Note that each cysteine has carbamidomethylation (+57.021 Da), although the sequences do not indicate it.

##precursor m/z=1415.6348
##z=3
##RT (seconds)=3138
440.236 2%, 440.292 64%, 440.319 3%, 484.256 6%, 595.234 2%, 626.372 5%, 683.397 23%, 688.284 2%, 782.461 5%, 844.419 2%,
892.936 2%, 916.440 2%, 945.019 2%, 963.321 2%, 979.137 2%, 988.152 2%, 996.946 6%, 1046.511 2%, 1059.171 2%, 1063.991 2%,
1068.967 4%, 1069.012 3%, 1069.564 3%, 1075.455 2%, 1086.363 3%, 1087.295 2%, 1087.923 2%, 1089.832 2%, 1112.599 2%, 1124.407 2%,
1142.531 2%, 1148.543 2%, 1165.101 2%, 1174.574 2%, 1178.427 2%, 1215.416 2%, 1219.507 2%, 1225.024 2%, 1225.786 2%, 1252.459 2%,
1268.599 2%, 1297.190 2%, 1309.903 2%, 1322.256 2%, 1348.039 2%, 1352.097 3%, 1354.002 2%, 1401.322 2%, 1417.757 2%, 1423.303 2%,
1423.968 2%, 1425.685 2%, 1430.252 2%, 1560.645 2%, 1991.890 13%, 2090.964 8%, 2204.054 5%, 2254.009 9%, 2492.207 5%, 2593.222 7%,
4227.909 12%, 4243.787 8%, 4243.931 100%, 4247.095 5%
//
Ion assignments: 440.292: y4 | 626.372: y5 +W | 683.397: y6 +G | 782.461: y7 +V | 1991.890: y17 | 2090.964: y18 +V | 2204.054: y19 +I | 484.256: b5 | 2254.009: b21
Leading candidate: ALNGQPNEEDEDPLESESSIVYDDEEENSEVVGWPPVK (60%)
Neutral mass: 4243.883 Da

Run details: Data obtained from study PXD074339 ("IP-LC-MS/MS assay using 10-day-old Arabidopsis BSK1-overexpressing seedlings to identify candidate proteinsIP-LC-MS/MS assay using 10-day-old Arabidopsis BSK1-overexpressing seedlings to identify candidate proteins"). The sample comes from Arabidopsis thaliana. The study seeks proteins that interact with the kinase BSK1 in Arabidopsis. Protease for the digest: trypsin. The instrument in this experiment was timsTOF Pro; ions were fragmented by CID.